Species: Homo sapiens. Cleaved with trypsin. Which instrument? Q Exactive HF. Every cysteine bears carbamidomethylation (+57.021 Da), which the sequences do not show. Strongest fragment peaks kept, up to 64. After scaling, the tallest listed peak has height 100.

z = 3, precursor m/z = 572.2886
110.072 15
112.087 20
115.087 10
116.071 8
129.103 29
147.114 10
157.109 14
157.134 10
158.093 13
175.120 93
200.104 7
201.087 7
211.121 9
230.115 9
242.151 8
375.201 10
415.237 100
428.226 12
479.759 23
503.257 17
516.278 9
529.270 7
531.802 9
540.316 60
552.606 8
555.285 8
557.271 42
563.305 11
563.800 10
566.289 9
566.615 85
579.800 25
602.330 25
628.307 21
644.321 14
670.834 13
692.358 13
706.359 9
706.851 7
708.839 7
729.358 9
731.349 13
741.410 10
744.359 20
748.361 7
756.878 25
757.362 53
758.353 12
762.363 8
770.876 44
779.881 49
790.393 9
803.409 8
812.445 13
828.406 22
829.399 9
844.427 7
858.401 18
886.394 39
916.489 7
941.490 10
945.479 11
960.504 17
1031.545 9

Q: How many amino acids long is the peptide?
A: 15 amino acid residues.

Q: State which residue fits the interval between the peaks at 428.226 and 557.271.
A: The gap amounts to 129.045; the matching residue is glutamate (E) at residue mass 129.043.

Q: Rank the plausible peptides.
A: RAAEEAEEARVQAER
Est. probability: 99%
Next best: none

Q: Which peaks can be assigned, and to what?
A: {"415.237": "y7++", "175.120": "y1+", "566.615": "precursor-NH3+++", "779.881": "y14++", "770.876": "b14++", "557.271": "b5+", "886.394": "b8+", "602.330": "y5+", "579.800": "y10++", "479.759": "y8++", "628.307": "b6+", "744.359": "y13++", "112.087": "immonium R-NH3", "858.401": "a8+", "503.257": "y4+", "157.109": "y1-H2O+", "644.321": "y11++", "812.445": "y7-NH3+", "158.093": "y1-NH3+", "670.834": "b12++", "428.226": "b4+", "741.410": "y6-NH3+", "375.201": "y3+", "941.490": "y8-NH3+", "706.359": "b13++", "211.121": "b2-NH3+", "566.289": "precursor-H2O+++", "762.363": "b14-NH3++", "708.839": "y12++", "201.087": "AE internal", "200.104": "QA internal"}

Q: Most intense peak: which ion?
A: The peak at m/z 415.237 comes from y7++, that is, the last 7 residues (ARVQAER), charge 2+.